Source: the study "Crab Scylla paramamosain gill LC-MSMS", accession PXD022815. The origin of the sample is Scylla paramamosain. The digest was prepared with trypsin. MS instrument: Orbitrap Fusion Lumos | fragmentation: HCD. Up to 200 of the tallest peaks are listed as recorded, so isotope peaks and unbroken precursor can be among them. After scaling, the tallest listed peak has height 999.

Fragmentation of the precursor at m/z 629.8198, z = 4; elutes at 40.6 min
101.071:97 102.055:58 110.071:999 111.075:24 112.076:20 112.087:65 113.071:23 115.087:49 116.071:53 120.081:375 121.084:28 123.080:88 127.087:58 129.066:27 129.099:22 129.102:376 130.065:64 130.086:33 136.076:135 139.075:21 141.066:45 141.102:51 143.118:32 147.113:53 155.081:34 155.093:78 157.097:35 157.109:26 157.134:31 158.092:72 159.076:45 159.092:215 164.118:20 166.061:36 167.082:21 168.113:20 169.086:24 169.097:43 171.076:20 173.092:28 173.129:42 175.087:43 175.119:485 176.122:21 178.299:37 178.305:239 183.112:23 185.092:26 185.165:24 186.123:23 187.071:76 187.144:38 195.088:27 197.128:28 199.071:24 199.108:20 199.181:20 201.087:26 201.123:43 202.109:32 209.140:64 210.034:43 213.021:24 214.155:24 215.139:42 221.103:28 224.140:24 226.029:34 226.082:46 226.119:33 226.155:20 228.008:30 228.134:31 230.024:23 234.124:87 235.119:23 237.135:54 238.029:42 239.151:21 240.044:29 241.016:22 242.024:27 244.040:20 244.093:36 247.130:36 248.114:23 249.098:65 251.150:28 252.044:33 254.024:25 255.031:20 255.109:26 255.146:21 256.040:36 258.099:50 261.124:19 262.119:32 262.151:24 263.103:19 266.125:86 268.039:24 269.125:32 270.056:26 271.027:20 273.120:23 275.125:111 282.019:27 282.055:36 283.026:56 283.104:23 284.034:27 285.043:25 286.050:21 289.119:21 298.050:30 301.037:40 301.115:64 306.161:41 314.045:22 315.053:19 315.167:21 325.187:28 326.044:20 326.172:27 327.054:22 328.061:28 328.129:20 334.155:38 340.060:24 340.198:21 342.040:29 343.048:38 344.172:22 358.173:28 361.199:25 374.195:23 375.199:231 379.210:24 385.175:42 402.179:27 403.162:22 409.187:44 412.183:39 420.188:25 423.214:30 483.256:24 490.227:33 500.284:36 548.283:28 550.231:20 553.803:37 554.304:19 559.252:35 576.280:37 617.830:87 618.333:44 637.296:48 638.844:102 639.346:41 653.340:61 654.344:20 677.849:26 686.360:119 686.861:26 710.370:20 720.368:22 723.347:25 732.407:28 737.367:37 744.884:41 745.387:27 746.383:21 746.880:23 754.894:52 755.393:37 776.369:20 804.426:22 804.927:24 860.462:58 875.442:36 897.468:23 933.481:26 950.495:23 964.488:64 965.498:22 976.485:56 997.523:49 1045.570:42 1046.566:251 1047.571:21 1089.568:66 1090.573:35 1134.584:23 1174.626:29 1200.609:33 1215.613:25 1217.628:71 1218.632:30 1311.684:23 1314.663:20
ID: KGENFFWVHHQLTVRFDAER
Confidence in the match: strong
PTMs: none
Formula: C116H166N34O30
Calculated monoisotopic mass: 2515.2509 Da
Matched intensity: 51%
Protein: Tyrosinase copper-binding domain-containing protein (O3P69_015327, A0AAW0T520)
Protein's organism: Scylla paramamosain
Stretches of unproven order: K1-G2, N4-F5, L12-R15, A18-E19
Fragment assignments: 101.071 -> Q immonium, 102.055 -> E immonium, 110.071 -> H immonium, 111.075 -> H immonium M+1, 112.087 -> R-NH3 immonium, 120.081 -> F immonium, 121.084 -> F immonium M+1, 157.109 -> y1-H2O, 158.092 -> y1-NH3, 159.076 -> internal-GE-CO, 159.092 -> W immonium, 168.113 -> b2-H2O, 169.097 -> b2-NH3, 173.092 -> internal-AE-CO, 173.129 -> internal-TV-CO, 175.119 -> y1, 176.122 -> y1 M+1, 183.112 -> internal-TV-H2O, 186.123 -> b2, 187.071 -> internal-GE, 187.144 -> internal-LT-CO, 197.128 -> internal-LT-H2O, 201.087 -> internal-AE, 201.123 -> internal-TV, 209.140 -> internal-VH-CO, 215.139 -> internal-LT, 226.082 -> internal-EN-H2O, 234.124 -> internal-NF-CO, 237.135 -> internal-VH, 244.093 -> internal-EN, 247.130 -> internal-HH-CO, 262.119 -> internal-NF, 263.103 -> internal-FD, 266.125 -> internal-HQ, 275.125 -> internal-HH, 283.104 -> internal-GEN-H2O, 301.115 -> internal-GEN, 306.161 -> internal-FW-CO, 315.167 -> b3, 334.155 -> internal-FW, 358.173 -> y3-NH3, 374.195 -> internal-VHH, 375.199 -> y3, 379.210 -> internal-HQL, 409.187 -> internal-NFF, 412.183 -> b4-NH3, 423.214 -> internal-WVH, 490.227 -> y4, 548.283 -> a5, 553.803 -> y9 2+, 554.304 -> y9 2+ M+1, 559.252 -> b5-NH3, 576.280 -> b5, 617.830 -> y10 2+, 618.333 -> y10 2+ M+1, 637.296 -> y5, 677.849 -> y11-NH3 2+, 686.360 -> y11 2+, 686.861 -> y11 2+ M+1, 723.347 -> b6, 754.894 -> y12 2+, 755.393 -> y12 2+ M+1, 776.369 -> y6-NH3, 804.426 -> y13 2+, 804.927 -> y13 2+ M+1, 875.442 -> y7-NH3, 897.468 -> y14 2+, 976.485 -> y8-NH3, 1089.568 -> y9-NH3, 1090.573 -> y9-NH3 M+1, 1217.628 -> y10-NH3, 1218.632 -> y10-NH3 M+1